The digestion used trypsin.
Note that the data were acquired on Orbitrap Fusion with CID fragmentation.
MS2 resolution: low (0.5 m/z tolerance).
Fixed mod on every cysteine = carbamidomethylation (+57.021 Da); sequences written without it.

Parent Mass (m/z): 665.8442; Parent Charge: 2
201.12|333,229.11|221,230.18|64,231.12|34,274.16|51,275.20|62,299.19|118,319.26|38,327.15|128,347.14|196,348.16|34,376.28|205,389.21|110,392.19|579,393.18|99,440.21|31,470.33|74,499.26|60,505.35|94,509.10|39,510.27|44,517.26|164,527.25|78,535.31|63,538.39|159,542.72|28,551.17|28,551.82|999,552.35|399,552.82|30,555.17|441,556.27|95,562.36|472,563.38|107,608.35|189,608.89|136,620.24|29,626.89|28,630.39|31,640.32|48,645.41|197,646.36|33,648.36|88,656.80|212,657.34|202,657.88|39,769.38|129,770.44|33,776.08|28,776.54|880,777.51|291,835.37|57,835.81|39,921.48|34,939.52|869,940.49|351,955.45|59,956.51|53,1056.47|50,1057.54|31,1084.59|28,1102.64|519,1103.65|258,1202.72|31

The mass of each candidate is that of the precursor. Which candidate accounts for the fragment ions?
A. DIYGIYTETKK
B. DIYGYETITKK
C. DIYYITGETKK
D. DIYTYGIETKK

DIYYITGETKK, choice C. How many b and y ions does each candidate match? 14 for A, 11 for B, 17 for C and 12 for D.

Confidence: confident
Assigned peaks:
551.82 → y9^2
776.54 → y7
939.52 → y8
392.19 → b3
1102.64 → y9
562.36 → y5
555.17 → b4
940.49 → y8+i
201.12 → a2
777.51 → y7+i
1103.65 → y9+i
229.11 → b2
656.80 → precursor-H2O^2
376.28 → y3
645.41 → y6-H2O
608.35 → y10^2
769.38 → b6
389.21 → y7^2
563.38 → y5+i
393.18 → b3+i
556.27 → b4+i
505.35 → y4
527.25 → a4
470.33 → y8^2
275.20 → y2
955.45 → b8
1056.47 → b9
640.32 → a5
921.48 → y8-H2O
770.44 → b6+i
1057.54 → b9+i
1084.59 → y9-H2O